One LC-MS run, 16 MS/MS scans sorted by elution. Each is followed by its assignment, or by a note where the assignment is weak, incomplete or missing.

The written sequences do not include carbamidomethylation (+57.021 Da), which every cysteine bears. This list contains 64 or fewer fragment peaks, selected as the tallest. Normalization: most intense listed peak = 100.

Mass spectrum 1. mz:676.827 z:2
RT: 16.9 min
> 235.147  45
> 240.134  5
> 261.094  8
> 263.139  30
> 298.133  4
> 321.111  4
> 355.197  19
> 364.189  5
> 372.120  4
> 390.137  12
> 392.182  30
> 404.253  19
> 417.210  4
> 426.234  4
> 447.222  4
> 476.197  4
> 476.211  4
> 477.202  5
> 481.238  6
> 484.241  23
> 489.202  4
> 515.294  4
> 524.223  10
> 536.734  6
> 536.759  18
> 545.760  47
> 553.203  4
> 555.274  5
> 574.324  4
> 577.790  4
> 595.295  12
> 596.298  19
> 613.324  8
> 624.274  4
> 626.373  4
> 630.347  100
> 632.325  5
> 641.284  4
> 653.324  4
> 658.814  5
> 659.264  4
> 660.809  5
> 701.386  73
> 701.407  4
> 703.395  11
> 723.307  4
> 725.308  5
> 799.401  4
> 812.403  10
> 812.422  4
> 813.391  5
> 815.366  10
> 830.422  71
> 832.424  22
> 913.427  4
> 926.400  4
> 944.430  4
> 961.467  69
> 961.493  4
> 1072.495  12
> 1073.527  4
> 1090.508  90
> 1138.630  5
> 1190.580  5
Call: YVEMEAPEKEK
Probability: 99%
PTMs: none
Molecular formula: C59H93N13O21S
Bonds covered: 7 of 10
Observed mass: 1351.639 Da
Explained peaks:
y5 630.347
y9 1090.508
y6 701.386
y7 830.422
y8 961.467
y9++ 545.760
a2 235.147
b3 392.182
b2 263.139
PEKE internal 484.241
PEK internal 355.197
y3 404.253
y9-H2O++ 536.759
EME internal 390.137
y10++ 595.295
y9-H2O 1072.495
y5-NH3 613.324
y8++ 481.238
y7-NH3 813.391
a3 364.189
VEME internal 489.202
y7-H2O 812.422
b6 723.307
APEK internal 426.234
y8-NH3 944.430

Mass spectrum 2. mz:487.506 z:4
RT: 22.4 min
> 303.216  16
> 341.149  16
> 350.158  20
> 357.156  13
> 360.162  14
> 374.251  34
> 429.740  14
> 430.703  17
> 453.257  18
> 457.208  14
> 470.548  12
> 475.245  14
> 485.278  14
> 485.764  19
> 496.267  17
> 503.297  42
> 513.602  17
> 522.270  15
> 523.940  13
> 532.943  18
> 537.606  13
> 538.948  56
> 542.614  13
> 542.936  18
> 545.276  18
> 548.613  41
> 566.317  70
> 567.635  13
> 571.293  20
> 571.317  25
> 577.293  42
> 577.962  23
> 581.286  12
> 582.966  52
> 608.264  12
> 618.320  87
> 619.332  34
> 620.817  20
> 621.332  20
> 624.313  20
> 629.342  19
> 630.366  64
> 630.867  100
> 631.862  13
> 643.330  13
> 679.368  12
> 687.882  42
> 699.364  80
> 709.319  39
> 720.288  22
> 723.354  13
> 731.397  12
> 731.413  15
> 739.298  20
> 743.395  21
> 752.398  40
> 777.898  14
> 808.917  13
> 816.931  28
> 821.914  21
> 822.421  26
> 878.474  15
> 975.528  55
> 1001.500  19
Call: SLNEEDKRPFIDEAKR
Probability: 99%
PTMs: none
Molecular formula: C83H135N25O29
Bonds covered: 13 of 15
Observed mass: 1945.995 Da
Explained peaks:
y10++ isotope 630.867
y5 618.320
y9++ 566.317
y10++ 630.366
y8 975.528
y14+++ 582.966
y4 503.297
y11++ 687.882
y12++ 752.398
y3 374.251
y13++ 816.931
y12-H2O++ 743.395
y2 303.216
y7 878.474
y4-H2O 485.278
y11-NH3++ 679.368
y6 731.397

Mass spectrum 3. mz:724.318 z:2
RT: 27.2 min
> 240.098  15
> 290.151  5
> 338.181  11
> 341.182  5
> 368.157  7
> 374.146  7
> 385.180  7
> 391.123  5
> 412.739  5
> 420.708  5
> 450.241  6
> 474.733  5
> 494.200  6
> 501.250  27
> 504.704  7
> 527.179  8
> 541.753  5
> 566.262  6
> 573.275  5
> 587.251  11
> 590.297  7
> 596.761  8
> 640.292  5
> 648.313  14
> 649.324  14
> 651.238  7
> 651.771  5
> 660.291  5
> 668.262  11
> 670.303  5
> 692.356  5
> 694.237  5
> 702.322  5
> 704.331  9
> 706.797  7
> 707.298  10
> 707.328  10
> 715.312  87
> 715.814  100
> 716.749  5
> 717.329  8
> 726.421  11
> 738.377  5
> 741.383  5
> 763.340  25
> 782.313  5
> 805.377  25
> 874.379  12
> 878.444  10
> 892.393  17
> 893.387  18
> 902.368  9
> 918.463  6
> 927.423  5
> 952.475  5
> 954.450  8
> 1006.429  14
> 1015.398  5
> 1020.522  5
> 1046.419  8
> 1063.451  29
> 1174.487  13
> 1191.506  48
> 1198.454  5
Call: QQQGNEDFYYR
Probability: 99%
PTMs: none
Molecular formula: C63H86N18O22
Bonds covered: 9 of 10
Observed mass: 1446.621 Da
Explained peaks:
p-NH3++ 715.814
p-H2O++ 715.312
y9 1191.506
y8 1063.451
y3 501.250
y5 763.340
y6 892.393
b2-NH3 240.098
y7 1006.429
y4 648.313
y9-NH3 1174.487
y6-H2O 874.379
y2 338.181
b6-NH3 668.262
y9-H2O++ 587.251
y8-NH3 1046.419
b3-NH3 368.157
b3 385.180
b7-H2O 782.313
y10-NH3++ 651.771
y10++ 660.291

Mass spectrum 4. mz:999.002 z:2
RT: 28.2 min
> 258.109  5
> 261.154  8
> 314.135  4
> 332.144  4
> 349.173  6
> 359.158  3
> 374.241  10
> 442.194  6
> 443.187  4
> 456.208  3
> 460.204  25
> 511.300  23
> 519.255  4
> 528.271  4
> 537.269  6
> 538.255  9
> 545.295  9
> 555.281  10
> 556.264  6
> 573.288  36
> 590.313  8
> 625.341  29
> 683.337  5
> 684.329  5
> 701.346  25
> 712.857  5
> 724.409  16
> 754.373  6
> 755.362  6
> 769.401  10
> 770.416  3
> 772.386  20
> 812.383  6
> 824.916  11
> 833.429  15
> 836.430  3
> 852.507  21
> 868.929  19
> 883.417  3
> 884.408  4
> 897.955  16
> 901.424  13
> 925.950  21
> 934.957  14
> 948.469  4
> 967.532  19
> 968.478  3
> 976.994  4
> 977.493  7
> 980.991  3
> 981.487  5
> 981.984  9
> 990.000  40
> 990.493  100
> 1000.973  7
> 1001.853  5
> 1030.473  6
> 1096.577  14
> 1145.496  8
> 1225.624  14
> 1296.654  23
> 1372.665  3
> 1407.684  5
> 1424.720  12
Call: TTEQLQAEEDKVNHLNK
Probability: 99%
PTMs: none
Molecular formula: C83H137N25O32
Bonds covered: 16 of 16
Observed mass: 1995.989 Da
Explained peaks:
p-NH3++ 990.493
p-H2O++ 990.000
b5 573.288
y5 625.341
b4 460.204
b6 701.346
y4 511.300
y11 1296.654
b16++ 925.950
y7 852.507
b7 772.386
b15++ 868.929
y8 967.532
y15++ 897.955
y6 724.409
y14++ 833.429
y10 1225.624
y9 1096.577
b8 901.424
y12 1424.720
y14-NH3++ 824.916
b5-H2O 555.281
y3 374.241
y13++ 769.401
a5 545.295
b10 1145.496
y2 261.154
b14++ 812.383
b7-H2O 754.373
b7-NH3 755.362
b4-H2O 442.194
b9 1030.473
b5-NH3 556.264
b6-NH3 684.329
y12++ 712.857
b6-H2O 683.337
y12-NH3 1407.684
EQ internal 258.109
b3 332.144
b8-NH3 884.408
y16++ 948.469
b3-H2O 314.135
b8-H2O 883.417
b12 1372.665
TEQ internal 359.158

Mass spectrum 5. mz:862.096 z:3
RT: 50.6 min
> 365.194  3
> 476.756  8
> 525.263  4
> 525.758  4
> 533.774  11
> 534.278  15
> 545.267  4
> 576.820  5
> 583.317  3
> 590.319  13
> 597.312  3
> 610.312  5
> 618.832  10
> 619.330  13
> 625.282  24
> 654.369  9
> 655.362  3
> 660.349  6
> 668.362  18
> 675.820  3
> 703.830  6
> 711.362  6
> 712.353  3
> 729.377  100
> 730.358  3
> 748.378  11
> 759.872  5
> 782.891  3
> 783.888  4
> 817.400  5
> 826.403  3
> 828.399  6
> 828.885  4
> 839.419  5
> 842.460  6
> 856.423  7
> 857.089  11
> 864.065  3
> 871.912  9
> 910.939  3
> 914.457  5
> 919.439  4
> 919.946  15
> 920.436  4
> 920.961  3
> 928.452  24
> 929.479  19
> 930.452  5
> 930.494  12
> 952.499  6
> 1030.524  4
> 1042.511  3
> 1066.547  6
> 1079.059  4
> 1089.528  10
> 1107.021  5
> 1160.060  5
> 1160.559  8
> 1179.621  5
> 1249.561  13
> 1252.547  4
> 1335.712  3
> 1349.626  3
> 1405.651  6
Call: HKPYANQINLGVCCSIPEELNK
Probability: 99%
PTMs: only the fixed ones
Molecular formula: C111H178N32O35S2
Bonds covered: 13 of 21
Observed mass: 2583.266 Da
Explained peaks:
y6 729.377
b16++ 928.452
y10++ 625.282
y8 929.479
b12++ 668.362
b16-NH3++ 919.946
y10 1249.561
b11++ isotope 619.330
b10++ 590.319
b9++ 533.774
b13++ 748.378
y9 1089.528
b11++ 618.832
b15++ 871.912
y20++ isotope 1160.559
b8++ 476.756
p-NH3+++ 856.423
y7 842.460
b9 1066.547
b14++ 828.399
b6 711.362
b8 952.499
y12 1405.651
y20++ 1160.060
b11-NH3++ 610.312
b7 839.419
b10 1179.621
y13++ 759.872
b9-NH3++ 525.263
y9++ 545.267
b16-H2O++ 919.439
y6-NH3 712.353
b12 1335.712
b5 597.312
y6++ 365.194

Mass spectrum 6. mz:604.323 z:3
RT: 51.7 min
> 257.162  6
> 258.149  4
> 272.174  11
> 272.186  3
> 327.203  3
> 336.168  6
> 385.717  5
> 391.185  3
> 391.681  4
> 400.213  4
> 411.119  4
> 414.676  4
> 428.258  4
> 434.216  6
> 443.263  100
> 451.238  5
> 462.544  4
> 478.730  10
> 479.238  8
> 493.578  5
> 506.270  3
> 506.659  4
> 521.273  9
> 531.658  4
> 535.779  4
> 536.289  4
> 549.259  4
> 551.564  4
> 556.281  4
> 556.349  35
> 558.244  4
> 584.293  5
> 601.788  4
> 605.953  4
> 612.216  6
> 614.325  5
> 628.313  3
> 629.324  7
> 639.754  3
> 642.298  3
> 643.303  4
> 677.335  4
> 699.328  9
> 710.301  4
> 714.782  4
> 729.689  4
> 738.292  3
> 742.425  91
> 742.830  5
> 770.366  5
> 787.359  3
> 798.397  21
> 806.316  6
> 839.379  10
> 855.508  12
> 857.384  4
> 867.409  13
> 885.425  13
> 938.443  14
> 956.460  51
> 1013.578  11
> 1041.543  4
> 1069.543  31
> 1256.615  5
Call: VQNHYGVSALWIPAQK
Probability: 99%
PTMs: none
Molecular formula: C84H127N23O22
Bonds covered: 9 of 15
Observed mass: 1809.947 Da
Explained peaks:
y4 443.263
y6 742.425
b9 956.460
y5 556.349
b10 1069.543
b7 798.397
b9-H2O 938.443
b8 885.425
b8-H2O 867.409
y7 855.508
y9 1013.578
b9++ 478.730
b6 699.328
b4 479.238
b8-H2O++ 434.216
y2-H2O 257.162
a4 451.238
a10 1041.543
y7++ 428.258
y2-NH3 258.149
b5 642.298
b11++ 628.313
b7-NH3++ 391.185

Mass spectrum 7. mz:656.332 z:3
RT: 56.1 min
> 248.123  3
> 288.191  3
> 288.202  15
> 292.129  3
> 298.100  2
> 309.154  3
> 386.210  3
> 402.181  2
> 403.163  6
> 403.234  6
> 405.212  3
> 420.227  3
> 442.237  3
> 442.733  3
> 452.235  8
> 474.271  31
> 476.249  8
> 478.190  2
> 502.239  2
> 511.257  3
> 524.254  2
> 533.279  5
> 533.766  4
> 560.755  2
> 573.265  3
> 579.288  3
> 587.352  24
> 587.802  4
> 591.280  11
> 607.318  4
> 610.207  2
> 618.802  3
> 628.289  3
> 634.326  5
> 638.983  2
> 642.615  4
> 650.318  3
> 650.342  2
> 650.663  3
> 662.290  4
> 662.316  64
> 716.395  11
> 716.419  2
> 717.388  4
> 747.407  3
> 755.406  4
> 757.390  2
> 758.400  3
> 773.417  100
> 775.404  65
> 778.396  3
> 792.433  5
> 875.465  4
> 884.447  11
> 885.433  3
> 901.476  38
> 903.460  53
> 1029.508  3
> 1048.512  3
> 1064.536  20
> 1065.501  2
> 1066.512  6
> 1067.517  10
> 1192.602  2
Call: KFEADAIQYQGEIADIR
Probability: 99%
PTMs: none
Molecular formula: C87H135N23O29
Bonds covered: 13 of 16
Observed mass: 1965.974 Da
Explained peaks:
y7 773.417
b7 775.404
b6 662.316
b8 903.460
y8 901.476
y4 474.271
y5 587.352
y9 1064.536
y2 288.202
y8-NH3 884.447
b5 591.280
y6 716.395
b8++ 452.235
b4 476.249
b9 1066.512
y3 403.234
y10-H2O++ 587.802
a8 875.465
b9++ 533.766
y7-H2O 755.406
a7 747.407
QY internal 292.129
b3 405.212
b8-H2O 885.433
p-NH3+++ 650.663
b9-H2O 1048.512
b5-H2O 573.265
y3-NH3 386.210
y8-NH3++ 442.733
y8-H2O++ 442.237
y9-NH3++ 524.254
y10 1192.602
b7-H2O 757.390
p-H2O+++ 650.342

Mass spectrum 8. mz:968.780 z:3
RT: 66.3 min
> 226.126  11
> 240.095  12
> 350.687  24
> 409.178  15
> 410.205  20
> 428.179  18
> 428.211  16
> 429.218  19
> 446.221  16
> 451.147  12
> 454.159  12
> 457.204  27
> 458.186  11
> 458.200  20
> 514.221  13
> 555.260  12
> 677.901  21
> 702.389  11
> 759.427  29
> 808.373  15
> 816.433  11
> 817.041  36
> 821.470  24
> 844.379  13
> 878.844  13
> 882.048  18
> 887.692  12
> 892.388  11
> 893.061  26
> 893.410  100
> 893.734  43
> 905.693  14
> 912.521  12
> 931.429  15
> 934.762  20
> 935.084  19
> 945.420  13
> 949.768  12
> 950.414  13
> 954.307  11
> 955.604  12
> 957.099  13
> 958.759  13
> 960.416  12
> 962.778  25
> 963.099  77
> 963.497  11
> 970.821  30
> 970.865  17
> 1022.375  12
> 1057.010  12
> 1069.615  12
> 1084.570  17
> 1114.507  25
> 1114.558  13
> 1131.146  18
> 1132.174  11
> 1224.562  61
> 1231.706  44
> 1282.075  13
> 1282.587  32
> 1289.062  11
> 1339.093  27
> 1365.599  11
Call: NLNDGYDDDNHDYIVRPGEVWLER
Probability: 90%
PTMs: none
Molecular formula: C126H182N36O44
Bonds covered: 11 of 23
Observed mass: 2903.318 Da
Explained peaks:
p-NH3+++ 963.099
y20++ 1224.562
y21++ isotope 1282.587
y22++ 1339.093
b4 457.204
y22+++ 893.061
y18++ 1114.507
p-H2O+++ 962.778
y21++ 1282.075
b5 514.221
y17++ 1057.010
DGYD internal 451.147
b16++ 960.416
b9 1022.375
y5 702.389
b23++ 1365.599
y13++ 816.433

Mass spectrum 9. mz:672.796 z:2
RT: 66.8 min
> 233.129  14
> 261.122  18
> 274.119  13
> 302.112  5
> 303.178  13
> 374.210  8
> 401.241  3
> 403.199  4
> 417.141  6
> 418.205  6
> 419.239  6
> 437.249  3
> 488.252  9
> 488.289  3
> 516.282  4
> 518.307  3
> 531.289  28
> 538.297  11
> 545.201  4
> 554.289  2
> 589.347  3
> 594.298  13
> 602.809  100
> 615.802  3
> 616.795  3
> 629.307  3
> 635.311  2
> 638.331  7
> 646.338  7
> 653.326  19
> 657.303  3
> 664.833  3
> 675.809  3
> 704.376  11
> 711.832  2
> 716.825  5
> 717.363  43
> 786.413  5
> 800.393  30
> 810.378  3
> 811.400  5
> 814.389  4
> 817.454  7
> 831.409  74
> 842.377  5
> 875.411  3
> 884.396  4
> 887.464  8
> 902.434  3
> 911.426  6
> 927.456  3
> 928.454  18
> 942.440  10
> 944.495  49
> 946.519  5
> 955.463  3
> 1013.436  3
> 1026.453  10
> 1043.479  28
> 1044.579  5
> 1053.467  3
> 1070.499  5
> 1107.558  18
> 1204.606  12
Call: DWDQFDTYVR
Probability: 99%
PTMs: none
Molecular formula: C61H81N15O20
Bonds covered: 6 of 9
Observed mass: 1343.577 Da
Explained peaks:
y6 800.393
y8 1043.479
y5 653.326
y7 928.454
a2 274.119
y4 538.297
y8-NH3 1026.453
y7-NH3 911.426
b3 417.141
b2 302.112
b4 545.201
y3 437.249
y5-H2O 635.311
Likely interfering peptide: STIVQIDAVPFR (2+, m/z 673.38): b4 401.241, y3 419.239, y4 518.307, y5 589.347, y6 704.376, y7 817.454, y9 1044.579

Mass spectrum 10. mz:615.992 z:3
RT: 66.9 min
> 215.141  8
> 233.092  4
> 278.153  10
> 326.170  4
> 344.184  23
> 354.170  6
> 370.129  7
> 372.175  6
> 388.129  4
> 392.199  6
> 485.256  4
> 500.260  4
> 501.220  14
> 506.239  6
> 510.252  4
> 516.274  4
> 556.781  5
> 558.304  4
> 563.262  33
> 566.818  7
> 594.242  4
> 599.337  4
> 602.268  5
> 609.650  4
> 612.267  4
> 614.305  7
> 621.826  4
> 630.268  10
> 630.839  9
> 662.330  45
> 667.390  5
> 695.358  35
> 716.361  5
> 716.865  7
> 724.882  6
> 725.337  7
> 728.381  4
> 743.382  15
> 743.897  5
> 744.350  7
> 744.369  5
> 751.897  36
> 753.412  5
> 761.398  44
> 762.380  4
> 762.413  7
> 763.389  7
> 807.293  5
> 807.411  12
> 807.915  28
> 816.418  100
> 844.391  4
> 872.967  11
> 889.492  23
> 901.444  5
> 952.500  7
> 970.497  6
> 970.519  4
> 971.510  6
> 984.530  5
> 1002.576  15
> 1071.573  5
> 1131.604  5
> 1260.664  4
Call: TLELEEELKVVGNNMK
Probability: 99%
PTMs: none
Molecular formula: C79H136N20O28S
Bonds covered: 14 of 15
Observed mass: 1844.954 Da
Explained peaks:
y14++ 816.418
y6 662.330
y7 761.398
y13++ 751.897
y12++ 695.358
y5 563.262
y14-NH3++ 807.915
b3 344.184
y8 889.492
y9 1002.576
y13-NH3++ 743.382
ELEE internal 501.220
y14-H2O++ 807.411
y15++ 872.967
y2 278.153
y11++ 630.839
b2 215.141
y3 392.199
ELE internal 372.175
y4 506.239
y10 1131.604
y7-NH3 744.369
y11-H2O++ 621.826
y11 1260.664
b3-H2O 326.170
b7 844.391

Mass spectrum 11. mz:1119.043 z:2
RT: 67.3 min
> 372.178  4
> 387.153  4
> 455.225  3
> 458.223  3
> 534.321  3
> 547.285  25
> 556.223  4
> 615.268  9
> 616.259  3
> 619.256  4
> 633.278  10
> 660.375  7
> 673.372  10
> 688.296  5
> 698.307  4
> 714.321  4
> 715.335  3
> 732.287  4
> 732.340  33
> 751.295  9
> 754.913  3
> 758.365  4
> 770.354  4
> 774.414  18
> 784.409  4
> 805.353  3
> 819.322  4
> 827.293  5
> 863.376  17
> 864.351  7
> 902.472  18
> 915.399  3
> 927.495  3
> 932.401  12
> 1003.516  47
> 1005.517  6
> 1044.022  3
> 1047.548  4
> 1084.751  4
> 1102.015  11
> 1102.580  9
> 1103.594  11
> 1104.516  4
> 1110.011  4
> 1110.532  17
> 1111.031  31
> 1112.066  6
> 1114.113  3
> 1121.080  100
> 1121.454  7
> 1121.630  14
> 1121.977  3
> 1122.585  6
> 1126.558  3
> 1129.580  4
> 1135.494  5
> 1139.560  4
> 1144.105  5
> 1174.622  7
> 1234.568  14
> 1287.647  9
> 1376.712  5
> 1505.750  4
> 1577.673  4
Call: LSSDTEVMSNAVTQNISDGLR
Probability: 99%
PTMs: none
Molecular formula: C90H153N27O37S
Bonds covered: 10 of 20
Observed mass: 2236.071 Da
Explained peaks:
y9 1003.516
b7 732.340
p-NH3++ isotope 1111.031
y5 547.285
y8 902.472
y7 774.414
p-NH3++ 1110.532
b8 863.376
b12 1234.568
b9-H2O 932.401
b6 633.278
y10 1102.580
y12 1287.647
b6-H2O 615.268
y6 660.375
b11 1135.494
y14 1505.750
b7-H2O 714.321

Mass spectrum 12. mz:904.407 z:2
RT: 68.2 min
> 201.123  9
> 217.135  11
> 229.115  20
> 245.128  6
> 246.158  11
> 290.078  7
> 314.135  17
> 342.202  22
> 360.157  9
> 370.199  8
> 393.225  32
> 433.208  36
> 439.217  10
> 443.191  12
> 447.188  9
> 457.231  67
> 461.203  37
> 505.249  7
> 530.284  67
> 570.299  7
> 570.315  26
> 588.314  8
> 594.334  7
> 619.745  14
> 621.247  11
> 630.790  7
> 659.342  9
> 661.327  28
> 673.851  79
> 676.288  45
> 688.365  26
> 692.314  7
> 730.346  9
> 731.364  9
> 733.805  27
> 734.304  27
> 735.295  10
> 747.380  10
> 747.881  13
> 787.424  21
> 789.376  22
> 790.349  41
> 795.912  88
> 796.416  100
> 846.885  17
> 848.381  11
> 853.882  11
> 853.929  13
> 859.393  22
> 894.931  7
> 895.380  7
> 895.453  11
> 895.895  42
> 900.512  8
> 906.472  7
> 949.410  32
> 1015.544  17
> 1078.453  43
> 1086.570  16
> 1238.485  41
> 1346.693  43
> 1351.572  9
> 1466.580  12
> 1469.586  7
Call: DLLDLCECQMHFAR
Probability: 99%
PTMs: only the fixed ones
Molecular formula: C75H118N22O24S3
Bonds covered: 12 of 13
Observed mass: 1806.799 Da
Explained peaks:
y4 530.284
b4 457.231
y10++ 676.288
y8 1078.453
p-NH3++ 895.895
y12++ 790.349
y9 1238.485
y3 393.225
y7 949.410
y5 661.327
y11++ isotope 734.304
y11++ 733.805
b5 570.315
b3 342.202
y6 789.376
b7 859.393
b2 229.115
y13++ 846.885
y9++ 619.745
y11 1466.580
y2 246.158
b4-H2O 439.217
b6 730.346
y10 1351.572
a2 201.123
p-H2O++ 895.380

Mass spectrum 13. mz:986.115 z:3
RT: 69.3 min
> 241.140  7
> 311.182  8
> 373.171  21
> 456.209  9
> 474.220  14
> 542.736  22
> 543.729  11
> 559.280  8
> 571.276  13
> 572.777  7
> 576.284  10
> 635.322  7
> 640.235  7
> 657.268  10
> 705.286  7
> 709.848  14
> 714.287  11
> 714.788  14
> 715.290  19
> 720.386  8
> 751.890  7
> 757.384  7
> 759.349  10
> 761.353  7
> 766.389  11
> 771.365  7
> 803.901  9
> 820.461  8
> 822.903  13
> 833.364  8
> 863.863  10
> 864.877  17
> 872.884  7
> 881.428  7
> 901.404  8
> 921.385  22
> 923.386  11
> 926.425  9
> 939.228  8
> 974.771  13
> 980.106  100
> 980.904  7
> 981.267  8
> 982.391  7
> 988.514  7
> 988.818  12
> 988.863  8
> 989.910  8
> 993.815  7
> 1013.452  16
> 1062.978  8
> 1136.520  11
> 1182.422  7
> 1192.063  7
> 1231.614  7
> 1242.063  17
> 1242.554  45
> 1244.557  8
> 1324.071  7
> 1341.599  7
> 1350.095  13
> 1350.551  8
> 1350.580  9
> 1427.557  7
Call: EKDTPDFIANVWLDNDYCGQHQYK
Probability: 90%
PTMs: only the fixed ones
Molecular formula: C131H186N34O43S
Bonds covered: 9 of 23
Observed mass: 2955.323 Da
Explained peaks:
p-H2O+++ 980.106
y20++ isotope 1242.554
b3 373.171
y11++ 2nd isotope 715.290
y20++ 1242.063
b4 474.220
y11++ isotope 714.788
b14++ 822.903
y22++ 1350.095
b5 571.276
y11++ 714.287
y13++ 863.863
b4-H2O 456.209
b7 833.364
b22++ 1324.071
y11 1427.557
y22-NH3++ 1341.599
y11-H2O++ 705.286

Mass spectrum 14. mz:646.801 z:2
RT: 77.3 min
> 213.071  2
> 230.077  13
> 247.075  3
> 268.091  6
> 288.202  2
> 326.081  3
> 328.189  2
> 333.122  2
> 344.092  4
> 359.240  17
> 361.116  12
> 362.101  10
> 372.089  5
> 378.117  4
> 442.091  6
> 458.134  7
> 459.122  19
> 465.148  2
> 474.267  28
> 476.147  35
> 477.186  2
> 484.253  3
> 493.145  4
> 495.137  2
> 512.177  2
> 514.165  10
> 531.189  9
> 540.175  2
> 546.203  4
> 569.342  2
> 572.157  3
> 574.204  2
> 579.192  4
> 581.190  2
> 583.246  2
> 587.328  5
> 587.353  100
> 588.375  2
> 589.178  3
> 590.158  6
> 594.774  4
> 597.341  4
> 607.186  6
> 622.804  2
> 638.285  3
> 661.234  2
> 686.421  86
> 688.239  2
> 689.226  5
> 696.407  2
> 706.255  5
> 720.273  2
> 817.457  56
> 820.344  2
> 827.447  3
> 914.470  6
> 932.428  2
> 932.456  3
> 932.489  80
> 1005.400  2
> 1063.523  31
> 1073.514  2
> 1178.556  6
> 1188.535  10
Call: NDMDMVLDALR
Probability: 99%
PTMs: none
Molecular formula: C52H89N15O19S2
Bonds covered: 9 of 10
Observed mass: 1291.587 Da
Explained peaks:
y5 587.353
y6 686.421
y8 932.489
y7 817.457
b4 476.147
y9 1063.523
y4 474.267
b4-NH3 459.122
y3 359.240
b2 230.077
b3 361.116
DMD internal 362.101
b4-H2O 458.134
b5 607.186
y8-H2O 914.470
y10 1178.556
b5-NH3 590.158
b6 706.255
b6-NH3 689.226
MDM internal 378.117
a5 579.192
b3-NH3 344.092
DMDM internal 493.145
DM internal 247.075
b5-H2O 589.178
p-NH3++ 638.285
y2 288.202
MDMV internal 477.186
VLD internal 328.189
y5-H2O 569.342
b6-H2O 688.239
a3 333.122
b9 1005.400

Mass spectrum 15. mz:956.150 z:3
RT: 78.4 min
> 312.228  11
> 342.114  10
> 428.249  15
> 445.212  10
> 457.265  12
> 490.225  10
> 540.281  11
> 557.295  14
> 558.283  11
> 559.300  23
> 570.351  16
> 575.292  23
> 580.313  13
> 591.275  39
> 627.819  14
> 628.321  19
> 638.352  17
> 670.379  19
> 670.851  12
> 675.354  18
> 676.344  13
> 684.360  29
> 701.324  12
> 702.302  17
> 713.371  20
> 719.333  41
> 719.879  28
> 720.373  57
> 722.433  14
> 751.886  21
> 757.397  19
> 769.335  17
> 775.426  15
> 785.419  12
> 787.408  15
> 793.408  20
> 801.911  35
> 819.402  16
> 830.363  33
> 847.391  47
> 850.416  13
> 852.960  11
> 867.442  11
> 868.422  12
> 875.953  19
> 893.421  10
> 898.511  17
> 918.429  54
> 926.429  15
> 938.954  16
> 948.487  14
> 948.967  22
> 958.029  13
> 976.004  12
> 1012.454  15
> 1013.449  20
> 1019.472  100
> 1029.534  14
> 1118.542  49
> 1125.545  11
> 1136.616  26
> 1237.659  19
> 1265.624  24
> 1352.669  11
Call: VLVYNPSHGWTLAYFVTAQQTNDNK
Probability: 99%
PTMs: none
Molecular formula: C131H192N34O39
Bonds covered: 12 of 24
Observed mass: 2865.428 Da
Explained peaks:
y9 1019.472
y8 918.429
y10 1118.542
y7 847.391
y6 719.333
y5 591.275
y7-NH3 830.363
b12++ 684.360
b13++ 719.879
y11 1265.624
b11++ isotope 628.321
b12-H2O++ 675.354
y6-NH3 702.302
b11++ 627.819
y6-H2O 701.324
b3 312.228
y4 490.225

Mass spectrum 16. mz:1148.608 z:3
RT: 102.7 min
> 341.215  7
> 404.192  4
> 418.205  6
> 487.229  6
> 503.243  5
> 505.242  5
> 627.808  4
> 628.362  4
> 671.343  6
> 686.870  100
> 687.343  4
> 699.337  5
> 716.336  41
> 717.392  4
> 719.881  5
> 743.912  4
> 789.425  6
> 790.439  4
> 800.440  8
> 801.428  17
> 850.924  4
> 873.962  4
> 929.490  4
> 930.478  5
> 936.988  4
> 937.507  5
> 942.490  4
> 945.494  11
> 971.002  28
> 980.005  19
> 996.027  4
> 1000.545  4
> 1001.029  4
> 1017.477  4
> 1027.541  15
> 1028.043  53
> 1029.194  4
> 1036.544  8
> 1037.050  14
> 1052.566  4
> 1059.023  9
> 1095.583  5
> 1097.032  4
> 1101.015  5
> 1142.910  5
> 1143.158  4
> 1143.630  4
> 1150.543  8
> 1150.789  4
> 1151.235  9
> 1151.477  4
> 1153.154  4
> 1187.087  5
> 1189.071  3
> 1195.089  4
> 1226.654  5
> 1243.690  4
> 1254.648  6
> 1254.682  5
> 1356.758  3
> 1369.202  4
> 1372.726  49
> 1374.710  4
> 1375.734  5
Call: AVAVCSQPQSLLSLFQQTLPPELFQEIIMR
Probability: 60%
Competing matches: something else (40%)
Observed mass: 3442.802 Da
Explained peaks:
y11++ 686.870
y11 1372.726
b7 716.336
b4 341.215
y6 789.425
b12 1254.648
a12 1226.654
y18++ 1095.583
FQQT internal 505.242
FQQ internal 404.192

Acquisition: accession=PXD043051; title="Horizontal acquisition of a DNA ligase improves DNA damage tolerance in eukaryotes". The material is from Adineta vaga. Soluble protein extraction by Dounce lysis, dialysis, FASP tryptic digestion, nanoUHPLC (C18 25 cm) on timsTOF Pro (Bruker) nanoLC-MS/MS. The sample: material: whole animal soluble protein extract. Peptides were generated by digestion with trypsin. Mass spectrometer used: timsTOF Pro.